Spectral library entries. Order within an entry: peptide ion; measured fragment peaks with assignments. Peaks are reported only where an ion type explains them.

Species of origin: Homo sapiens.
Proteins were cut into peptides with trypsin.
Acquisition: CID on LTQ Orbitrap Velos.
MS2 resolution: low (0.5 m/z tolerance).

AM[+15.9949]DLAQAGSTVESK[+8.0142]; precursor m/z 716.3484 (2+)
pico m/z 334.2, int. 26 = b3
pico m/z 447.2, int. 18 = b4
pico m/z 490.2, int. 22 = a5
pico m/z 500.1, int. 13 = b5-H2O
pico m/z 518.1, int. 25 = b5
pico m/z 571.2, int. 16 = y5
pico m/z 629.2, int. 14 = b6-NH3
pico m/z 646.2, int. 20 = b6
pico m/z 647.1, int. 11 = b6 isotope
pico m/z 658.4, int. 29 = y6
pico m/z 659.3, int. 13 = y6 isotope
pico m/z 786.4, int. 100 = y8
pico m/z 787.4, int. 46 = y8 isotope
pico m/z 897.5, int. 41 = y9-NH3
pico m/z 898.3, int. 16 = y9-NH3 isotope
pico m/z 914.4, int. 87 = y9
pico m/z 915.4, int. 29 = y9 isotope
pico m/z 985.4, int. 75 = y10
pico m/z 986.4, int. 28 = y10 isotope
pico m/z 1098.7, int. 13 = y11
pico m/z 1190.4, int. 12 = b12
pico m/z 1213.6, int. 39 = y12
pico m/z 1214.5, int. 29 = y12 isotope
Probability correct: 99%